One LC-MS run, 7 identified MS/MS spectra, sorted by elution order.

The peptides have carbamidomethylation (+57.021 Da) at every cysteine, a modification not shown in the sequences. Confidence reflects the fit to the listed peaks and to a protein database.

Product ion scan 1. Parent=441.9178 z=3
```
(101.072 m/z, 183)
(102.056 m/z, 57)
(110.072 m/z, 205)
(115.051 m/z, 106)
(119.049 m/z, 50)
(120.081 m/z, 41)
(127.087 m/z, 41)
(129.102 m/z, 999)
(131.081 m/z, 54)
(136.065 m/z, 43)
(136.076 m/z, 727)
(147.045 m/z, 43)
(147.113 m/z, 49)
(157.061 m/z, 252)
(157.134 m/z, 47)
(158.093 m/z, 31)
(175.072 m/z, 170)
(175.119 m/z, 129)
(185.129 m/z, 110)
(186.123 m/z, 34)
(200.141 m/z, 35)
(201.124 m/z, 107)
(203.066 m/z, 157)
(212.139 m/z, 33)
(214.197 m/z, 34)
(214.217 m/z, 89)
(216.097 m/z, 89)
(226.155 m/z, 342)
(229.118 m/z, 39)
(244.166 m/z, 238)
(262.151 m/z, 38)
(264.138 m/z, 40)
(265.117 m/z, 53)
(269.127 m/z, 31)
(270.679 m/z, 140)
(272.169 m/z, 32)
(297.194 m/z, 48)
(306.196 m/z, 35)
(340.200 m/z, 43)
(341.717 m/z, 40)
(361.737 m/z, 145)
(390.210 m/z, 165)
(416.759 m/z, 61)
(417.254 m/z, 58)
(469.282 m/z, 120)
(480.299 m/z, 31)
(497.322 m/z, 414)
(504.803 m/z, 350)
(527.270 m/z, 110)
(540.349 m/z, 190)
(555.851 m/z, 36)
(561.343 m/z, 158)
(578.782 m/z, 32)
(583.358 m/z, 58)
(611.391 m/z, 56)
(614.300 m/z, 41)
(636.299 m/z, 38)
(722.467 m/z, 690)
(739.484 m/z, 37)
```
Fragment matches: 175.119 is y1; 272.169 is y2; 497.322 is y4; 722.467 is y6; 361.737 is y6++; 469.282 is y8++; 504.803 is y9++; 561.343 is y10++; 203.066 is b2; 158.093 is y1-NH3; 417.254 is y7-NH3++; 175.072 is a2; 101.072 is imm. Q
Candidates:
#1 SDIASQPKPKPR, firm
Precursor neutral mass: 1322.732 Da

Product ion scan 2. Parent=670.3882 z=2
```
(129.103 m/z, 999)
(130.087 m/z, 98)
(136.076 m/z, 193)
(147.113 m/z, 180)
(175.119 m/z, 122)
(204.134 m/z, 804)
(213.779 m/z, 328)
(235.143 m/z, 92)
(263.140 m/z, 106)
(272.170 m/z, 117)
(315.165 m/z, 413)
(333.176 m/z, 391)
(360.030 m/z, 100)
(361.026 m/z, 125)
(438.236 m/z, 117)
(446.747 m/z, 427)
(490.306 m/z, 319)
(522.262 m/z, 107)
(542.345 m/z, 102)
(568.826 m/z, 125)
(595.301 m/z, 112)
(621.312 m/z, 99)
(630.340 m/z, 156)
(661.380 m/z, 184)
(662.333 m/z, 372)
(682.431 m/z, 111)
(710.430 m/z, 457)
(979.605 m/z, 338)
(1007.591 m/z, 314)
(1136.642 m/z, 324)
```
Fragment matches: 147.113 is y1; 204.134 is y2; 333.176 is y3; 630.340 is y6; 542.345 is b5; 710.430 is b7; 1007.591 is b10; 1136.642 is b11; 568.826 is b11++; 129.103 is y1-H2O; 130.087 is y1-NH3; 315.165 is y3-H2O; 682.431 is a7; 979.605 is a10; 661.380 is parent-H2O++
Candidates:
#1 SGIRKPAPTVEGK, good
Precursor neutral mass: 1338.762 Da

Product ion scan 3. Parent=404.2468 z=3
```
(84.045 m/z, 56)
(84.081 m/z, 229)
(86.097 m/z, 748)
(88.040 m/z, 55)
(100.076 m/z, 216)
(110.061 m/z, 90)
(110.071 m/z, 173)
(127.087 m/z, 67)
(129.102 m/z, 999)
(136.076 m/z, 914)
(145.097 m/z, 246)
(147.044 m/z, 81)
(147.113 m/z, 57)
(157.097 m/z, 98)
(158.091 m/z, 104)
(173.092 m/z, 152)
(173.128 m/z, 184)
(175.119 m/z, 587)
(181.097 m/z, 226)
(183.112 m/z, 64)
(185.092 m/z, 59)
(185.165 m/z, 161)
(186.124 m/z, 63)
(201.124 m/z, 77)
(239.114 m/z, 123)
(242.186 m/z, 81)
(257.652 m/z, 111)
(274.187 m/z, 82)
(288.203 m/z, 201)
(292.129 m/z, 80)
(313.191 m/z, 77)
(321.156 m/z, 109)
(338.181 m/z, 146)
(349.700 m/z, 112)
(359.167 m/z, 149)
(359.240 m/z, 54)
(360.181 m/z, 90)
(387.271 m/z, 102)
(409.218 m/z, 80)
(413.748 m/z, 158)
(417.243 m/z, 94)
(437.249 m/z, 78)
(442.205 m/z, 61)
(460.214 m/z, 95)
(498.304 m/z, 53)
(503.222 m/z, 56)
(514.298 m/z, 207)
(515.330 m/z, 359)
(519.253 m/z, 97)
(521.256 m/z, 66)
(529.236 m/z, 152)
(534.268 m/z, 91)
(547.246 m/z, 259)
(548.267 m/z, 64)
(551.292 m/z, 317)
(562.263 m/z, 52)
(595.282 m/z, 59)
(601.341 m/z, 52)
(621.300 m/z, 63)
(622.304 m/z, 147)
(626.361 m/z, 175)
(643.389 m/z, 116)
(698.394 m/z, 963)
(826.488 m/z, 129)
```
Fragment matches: 175.119 is y1; 288.203 is y2; 359.240 is y3; 601.341 is y5; 698.394 is y6; 349.700 is y6++; 826.488 is y7; 413.748 is y7++; 173.092 is b2; 158.091 is y1-NH3; 145.097 is a2; 84.045 is imm. Q-NH3; 84.081 is imm. K-NH3; 86.097 is imm. L/I
Candidates:
#1 ATVIKPNQAIR, firm
Precursor neutral mass: 1209.719 Da
Further peaks fit a co-eluting peptide: HTAVADTPEIR (3+), giving 239.114 is b2; 409.218 is b4; 417.243 is y3; 514.298 is y4; 595.282 is b6

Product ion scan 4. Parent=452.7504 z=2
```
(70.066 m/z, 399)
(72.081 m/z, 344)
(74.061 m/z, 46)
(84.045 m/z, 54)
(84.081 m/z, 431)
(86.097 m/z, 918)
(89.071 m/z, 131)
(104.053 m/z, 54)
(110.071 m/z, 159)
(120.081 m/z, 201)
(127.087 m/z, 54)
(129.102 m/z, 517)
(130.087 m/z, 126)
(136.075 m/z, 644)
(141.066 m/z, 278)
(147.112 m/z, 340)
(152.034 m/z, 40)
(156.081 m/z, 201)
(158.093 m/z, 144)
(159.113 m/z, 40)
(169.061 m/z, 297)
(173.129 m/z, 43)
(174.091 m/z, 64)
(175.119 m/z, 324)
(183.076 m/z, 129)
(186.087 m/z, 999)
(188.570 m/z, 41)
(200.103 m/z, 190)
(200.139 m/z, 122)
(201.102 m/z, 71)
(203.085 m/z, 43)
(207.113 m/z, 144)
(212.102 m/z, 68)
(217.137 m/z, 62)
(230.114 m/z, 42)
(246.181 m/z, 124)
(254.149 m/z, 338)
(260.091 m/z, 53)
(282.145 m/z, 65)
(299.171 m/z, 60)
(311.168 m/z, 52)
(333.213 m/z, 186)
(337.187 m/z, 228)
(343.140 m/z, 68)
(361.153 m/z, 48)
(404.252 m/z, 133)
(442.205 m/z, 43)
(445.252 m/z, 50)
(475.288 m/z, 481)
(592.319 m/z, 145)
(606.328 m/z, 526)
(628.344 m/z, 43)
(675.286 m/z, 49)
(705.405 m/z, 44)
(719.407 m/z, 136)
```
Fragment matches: 147.112 is y1; 246.181 is y2; 333.213 is y3; 404.252 is y4; 475.288 is y5; 606.328 is y6; 719.407 is y7; 186.087 is b2; 299.171 is b3; 129.102 is y1-H2O; 130.087 is y1-NH3; 169.061 is b2-NH3; 282.145 is b3-NH3; 158.093 is a2; 203.085 is int MA; 212.102 is int AAS-H2O; 230.114 is int AAS; 361.153 is int MAAS; 72.081 is imm. V; 84.081 is imm. K-NH3; 86.097 is imm. L/I; 104.053 is imm. M
Candidates:
#1 ANIMAASVK, firm
Precursor neutral mass: 903.486 Da

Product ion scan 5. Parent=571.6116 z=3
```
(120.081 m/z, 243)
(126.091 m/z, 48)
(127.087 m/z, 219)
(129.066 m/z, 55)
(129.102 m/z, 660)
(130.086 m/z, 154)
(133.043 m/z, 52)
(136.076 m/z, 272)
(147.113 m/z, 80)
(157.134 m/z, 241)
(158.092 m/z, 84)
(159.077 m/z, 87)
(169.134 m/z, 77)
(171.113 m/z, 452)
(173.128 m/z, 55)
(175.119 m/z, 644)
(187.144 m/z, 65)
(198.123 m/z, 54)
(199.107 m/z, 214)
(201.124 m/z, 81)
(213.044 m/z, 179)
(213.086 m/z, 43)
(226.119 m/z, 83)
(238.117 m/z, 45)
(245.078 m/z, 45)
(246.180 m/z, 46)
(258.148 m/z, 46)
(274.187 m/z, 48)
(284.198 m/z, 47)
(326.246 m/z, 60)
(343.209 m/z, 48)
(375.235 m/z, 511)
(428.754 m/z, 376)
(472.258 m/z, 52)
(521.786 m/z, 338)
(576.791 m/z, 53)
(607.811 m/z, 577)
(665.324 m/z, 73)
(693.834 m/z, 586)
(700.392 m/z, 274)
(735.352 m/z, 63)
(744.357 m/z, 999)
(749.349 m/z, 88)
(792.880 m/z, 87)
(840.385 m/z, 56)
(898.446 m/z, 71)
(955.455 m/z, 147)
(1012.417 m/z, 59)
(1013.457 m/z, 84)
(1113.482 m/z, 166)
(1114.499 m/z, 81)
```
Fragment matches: 175.119 is y1; 375.235 is y3; 700.392 is y6; 428.754 is y7++; 521.786 is y9++; 607.811 is y11++; 665.324 is y12++; 693.834 is y13++; 744.357 is y14++; 792.880 is y15++; 129.066 is b2; 226.119 is b3; 158.092 is y1-NH3; 735.352 is y14-H2O++; 198.123 is a3; 159.077 is int TG; 171.113 is int PT-CO; 173.128 is int IS-CO; 199.107 is int PT; 201.124 is int IS
Candidates:
#1 GAPTGDGDADRPIDISR, firm
Precursor neutral mass: 1711.813 Da

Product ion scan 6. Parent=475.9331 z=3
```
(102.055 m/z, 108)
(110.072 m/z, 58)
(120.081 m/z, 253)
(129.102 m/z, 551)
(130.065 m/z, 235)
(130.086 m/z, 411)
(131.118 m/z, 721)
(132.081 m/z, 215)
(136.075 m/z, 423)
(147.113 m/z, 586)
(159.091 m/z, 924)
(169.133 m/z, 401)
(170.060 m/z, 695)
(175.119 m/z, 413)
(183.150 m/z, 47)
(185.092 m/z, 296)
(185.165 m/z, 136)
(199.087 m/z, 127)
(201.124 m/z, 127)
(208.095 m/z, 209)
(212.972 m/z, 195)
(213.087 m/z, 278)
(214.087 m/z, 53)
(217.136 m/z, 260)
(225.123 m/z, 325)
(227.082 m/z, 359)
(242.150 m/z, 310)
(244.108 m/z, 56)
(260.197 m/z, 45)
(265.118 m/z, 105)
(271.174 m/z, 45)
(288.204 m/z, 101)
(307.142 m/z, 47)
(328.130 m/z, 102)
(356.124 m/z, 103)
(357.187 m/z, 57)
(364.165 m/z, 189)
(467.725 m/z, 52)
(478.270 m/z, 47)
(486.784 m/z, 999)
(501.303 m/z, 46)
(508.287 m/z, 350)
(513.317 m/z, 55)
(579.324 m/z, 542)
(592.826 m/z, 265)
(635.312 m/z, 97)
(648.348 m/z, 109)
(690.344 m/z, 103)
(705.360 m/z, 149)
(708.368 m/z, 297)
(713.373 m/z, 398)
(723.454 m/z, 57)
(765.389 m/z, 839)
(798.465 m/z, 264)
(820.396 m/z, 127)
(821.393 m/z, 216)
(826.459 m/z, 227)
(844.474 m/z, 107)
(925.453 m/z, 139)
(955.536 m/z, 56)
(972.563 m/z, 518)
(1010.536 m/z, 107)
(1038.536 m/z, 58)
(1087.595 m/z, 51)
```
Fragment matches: 147.113 is y1; 260.197 is y2; 501.303 is y5; 972.563 is y9; 486.784 is y9++; 1087.595 is y10; 592.826 is y11++; 242.150 is b2; 129.102 is y1-H2O; 130.086 is y1-NH3; 955.536 is y9-NH3; 478.270 is y9-NH3++; 225.123 is b2-NH3; 120.081 is imm. F
Candidates:
#1 LQPDPARFPSGIK, firm
Precursor neutral mass: 1424.777 Da

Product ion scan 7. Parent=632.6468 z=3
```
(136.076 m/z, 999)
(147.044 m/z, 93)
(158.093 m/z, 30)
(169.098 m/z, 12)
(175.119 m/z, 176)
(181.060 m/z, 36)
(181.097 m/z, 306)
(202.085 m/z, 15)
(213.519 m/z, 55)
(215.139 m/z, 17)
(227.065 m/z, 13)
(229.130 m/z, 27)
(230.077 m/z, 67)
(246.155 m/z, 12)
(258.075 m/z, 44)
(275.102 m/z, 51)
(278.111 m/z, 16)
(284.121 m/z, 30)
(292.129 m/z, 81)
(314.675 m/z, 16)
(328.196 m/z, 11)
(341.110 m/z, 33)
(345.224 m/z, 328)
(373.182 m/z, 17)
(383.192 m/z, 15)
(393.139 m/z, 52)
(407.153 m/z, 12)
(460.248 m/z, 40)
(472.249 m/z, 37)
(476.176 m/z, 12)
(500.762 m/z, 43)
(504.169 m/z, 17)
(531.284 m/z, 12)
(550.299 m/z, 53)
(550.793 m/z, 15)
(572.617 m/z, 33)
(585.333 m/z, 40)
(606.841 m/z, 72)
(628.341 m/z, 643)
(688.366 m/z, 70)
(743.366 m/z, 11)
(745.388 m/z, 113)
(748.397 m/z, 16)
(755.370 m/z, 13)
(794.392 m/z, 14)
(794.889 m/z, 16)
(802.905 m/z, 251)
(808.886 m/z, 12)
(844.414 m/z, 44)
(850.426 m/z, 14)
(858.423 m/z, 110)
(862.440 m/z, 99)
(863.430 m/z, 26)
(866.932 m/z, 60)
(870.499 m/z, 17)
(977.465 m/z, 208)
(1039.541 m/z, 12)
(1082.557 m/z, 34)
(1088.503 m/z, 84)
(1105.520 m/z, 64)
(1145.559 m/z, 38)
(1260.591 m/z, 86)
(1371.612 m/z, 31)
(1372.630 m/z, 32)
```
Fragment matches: 175.119 is y1; 246.155 is y2; 345.224 is y3; 460.248 is y4; 531.284 is y5; 628.341 is y6; 314.675 is y6++; 743.366 is y7; 844.414 is y8; 500.762 is y9++; 550.299 is y10++; 606.841 is y11++; 688.366 is y12++; 745.388 is y13++; 802.905 is y14++; 866.932 is y15++; 292.129 is b2; 407.153 is b3; 158.093 is y1-NH3; 229.130 is y2-NH3; 328.196 is y3-NH3; 1082.557 is y10-NH3; 794.392 is y14-NH3++; 858.423 is y15-NH3++; 275.102 is b2-NH3; 504.169 is b4-NH3; 169.098 is int PA; 230.077 is int DN; 278.111 is int NY; 284.121 is int DPA; 373.182 is int RTD; 383.192 is int PADV; 393.139 is int DNY; 472.249 is int VRTD; 136.076 is imm. Y; 794.889 is y14-NH3++ iso1
Candidates:
#1 YQDNYIVRTDPADVAR, firm
Precursor neutral mass: 1894.919 Da

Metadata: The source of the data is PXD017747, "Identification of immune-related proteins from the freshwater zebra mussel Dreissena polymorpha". The sample material stems from Dreissena polymorpha. Proteolysis: trypsin. These spectra were measured on Q Exactive HF.